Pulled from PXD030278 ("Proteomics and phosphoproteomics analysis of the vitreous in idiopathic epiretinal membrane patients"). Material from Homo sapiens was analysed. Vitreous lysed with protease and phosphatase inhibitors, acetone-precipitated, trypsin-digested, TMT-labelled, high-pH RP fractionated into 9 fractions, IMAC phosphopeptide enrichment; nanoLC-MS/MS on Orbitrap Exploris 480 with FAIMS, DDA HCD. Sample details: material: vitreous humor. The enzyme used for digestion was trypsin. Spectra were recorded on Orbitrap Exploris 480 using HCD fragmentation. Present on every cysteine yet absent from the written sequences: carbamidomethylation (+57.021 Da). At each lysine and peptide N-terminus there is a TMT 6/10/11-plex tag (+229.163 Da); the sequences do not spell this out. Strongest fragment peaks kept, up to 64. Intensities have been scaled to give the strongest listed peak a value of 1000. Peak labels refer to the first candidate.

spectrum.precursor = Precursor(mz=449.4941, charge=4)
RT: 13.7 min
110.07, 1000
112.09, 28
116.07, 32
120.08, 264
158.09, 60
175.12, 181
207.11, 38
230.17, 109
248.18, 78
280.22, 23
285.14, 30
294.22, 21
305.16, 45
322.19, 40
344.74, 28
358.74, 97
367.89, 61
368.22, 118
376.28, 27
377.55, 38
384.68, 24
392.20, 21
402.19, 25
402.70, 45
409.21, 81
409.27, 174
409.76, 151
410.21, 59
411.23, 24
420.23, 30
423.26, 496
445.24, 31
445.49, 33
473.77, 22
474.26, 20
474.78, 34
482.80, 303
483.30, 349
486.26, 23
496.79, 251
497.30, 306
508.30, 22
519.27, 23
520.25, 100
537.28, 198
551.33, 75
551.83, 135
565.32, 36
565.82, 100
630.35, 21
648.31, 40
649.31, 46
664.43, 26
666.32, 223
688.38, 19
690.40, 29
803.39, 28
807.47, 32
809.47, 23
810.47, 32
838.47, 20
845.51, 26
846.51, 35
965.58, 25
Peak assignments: H immonium (110.07); b3(2+) (423.26); b4(2+) 13C (497.30); F immonium (120.08); b4(2+) (496.79); y5 (666.32); y4 (537.28); y1 (175.12); intact tag (230.17); y4-NH3 (520.25); b2(2+) (358.74); y1-NH3 (158.09); y2-NH3 (305.16); y2 (322.19); y5-H2O (648.31); b5(2+) (565.32); FH internal (285.14); b6(3+) (420.23); R-NH3 immonium (112.09); y6 (803.39); b3 (845.51); y6(2+) (402.19); y4-H2O (519.27); b1(2+) (294.22); y3-NH3 (392.20)
Plausible peptides:
1. KEEFHEQSFR [0.99]
Elemental formula: C75[13C]8H125N19[15N]2O23; Monoisotopic mass: 1793.9466 Da; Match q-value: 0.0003; Residues the ladder does not order: Q7-S8